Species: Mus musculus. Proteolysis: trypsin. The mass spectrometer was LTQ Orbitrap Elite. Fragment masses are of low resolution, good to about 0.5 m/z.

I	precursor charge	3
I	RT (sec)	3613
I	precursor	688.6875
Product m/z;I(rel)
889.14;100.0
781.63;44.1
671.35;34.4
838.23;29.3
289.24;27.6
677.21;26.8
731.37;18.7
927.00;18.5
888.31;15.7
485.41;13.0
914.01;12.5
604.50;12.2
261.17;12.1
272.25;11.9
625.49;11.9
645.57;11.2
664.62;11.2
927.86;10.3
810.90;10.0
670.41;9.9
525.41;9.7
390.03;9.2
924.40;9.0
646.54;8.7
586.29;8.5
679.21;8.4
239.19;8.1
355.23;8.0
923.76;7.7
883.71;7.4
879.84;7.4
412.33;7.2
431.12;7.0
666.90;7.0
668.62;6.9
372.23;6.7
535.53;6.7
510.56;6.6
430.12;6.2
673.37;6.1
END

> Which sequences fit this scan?
[+57.0215]-C[+57.0215]ATITPDEARVEEFKLK, highly likely, 90%

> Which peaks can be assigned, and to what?
mz,ion
535.53,y4
664.62,y5
731.37,y12^2
781.63,y13^2
838.23,y14^2
924.40,y16^2
289.24,b2
604.50,b5
879.84,y15-H2O^2
372.23,b3-H2O
485.41,b4-H2O
261.17,a2

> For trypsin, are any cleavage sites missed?
Missed cleavage count: 2; located after R10 and K15.

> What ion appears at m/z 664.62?
The signal at m/z 664.62 is annotated y5: the last 5 residues (EFKLK), charge 1+.